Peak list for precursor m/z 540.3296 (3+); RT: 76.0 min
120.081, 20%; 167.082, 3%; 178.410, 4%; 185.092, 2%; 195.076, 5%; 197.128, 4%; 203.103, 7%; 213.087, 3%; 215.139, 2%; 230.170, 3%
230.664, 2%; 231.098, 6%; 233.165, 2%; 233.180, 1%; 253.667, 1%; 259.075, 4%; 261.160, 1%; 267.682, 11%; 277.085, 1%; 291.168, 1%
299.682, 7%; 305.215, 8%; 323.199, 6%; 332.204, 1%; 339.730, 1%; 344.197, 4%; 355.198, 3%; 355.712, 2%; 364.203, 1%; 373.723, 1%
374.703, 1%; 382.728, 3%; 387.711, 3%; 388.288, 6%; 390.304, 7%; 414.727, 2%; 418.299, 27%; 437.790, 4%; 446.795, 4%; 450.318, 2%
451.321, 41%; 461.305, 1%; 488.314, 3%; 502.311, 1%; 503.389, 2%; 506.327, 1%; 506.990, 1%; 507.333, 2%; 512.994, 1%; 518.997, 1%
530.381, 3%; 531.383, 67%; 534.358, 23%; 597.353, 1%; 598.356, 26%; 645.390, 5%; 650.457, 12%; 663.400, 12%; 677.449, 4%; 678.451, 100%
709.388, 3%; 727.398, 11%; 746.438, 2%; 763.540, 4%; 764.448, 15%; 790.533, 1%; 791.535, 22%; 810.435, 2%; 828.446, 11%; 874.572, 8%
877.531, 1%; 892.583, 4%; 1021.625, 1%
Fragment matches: 451.321 y1 | 598.356 y2 | 299.682 y2++ | 727.398 y3 | 364.203 y3++ | 828.446 y4 | 414.727 y4++ | 418.299 b1 | 531.383 b2 | 678.451 b3 | 791.535 b4 | 892.583 b5 | 1021.625 b6 | 534.358 y2-CH4SO | 267.682 y2-CH4SO++ | 291.168 y2-NH3++ | 663.400 y3-CH4SO | 709.388 y3-H2O | 332.204 y3-CH4SO++ | 355.198 y3-H2O++ | 764.448 y4-CH4SO | 810.435 y4-H2O | 382.728 y4-CH4SO++ | 877.531 y5-CH4SO | 874.572 b5-H2O | 390.304 a1 | 503.389 a2 | 650.457 a3 | 763.540 a4 | 518.997 p-CH4SO+++ | 197.128 int. IT-H2O | 203.103 int. TE-CO | 213.087 int. TE-H2O | 215.139 int. IT | 231.098 int. TE | 233.165 int. LF-CO | 259.075 int. EM(+15.99)-H2O | 261.160 int. LF | 277.085 int. EM(+15.99) | 120.081 immonium F | 305.215 whole tag
Peptide: (+304.21)-ILFITEM(+15.99)K(+304.21) (near certain)
Molecular formula: C63[13C]14H129N11[15N]4O19S
Monoisotopic mass: 1617.9661 Da
Precursor mass error: +0.5 ppm
Share of listed intensity explained: 86%
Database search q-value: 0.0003
Protein: Serine/threonine-protein phosphatase 2A activator (PTPA, Q15257)
Protein positions: 292-299
Taxon: Homo sapiens
Observed mass: 1617.967 Da
Order taken from the database: none

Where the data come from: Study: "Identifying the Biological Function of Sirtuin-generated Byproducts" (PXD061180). The sample material stems from Homo sapiens. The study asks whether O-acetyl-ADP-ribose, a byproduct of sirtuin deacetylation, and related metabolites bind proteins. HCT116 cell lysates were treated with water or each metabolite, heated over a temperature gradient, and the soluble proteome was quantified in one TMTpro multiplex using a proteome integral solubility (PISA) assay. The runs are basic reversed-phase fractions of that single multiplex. The sample: strain: HCT116; material: cell lysate; extract: soluble fraction after 48-58 °C heat gradient; multiplexed treatments: water control, O-acetyl-ADP-ribose, ADP-ribose, nicotinamide, NAD, AMP (1 mM each). Digestion was done with trypsin. Note that the data were acquired on Orbitrap Fusion Lumos with HCD fragmentation.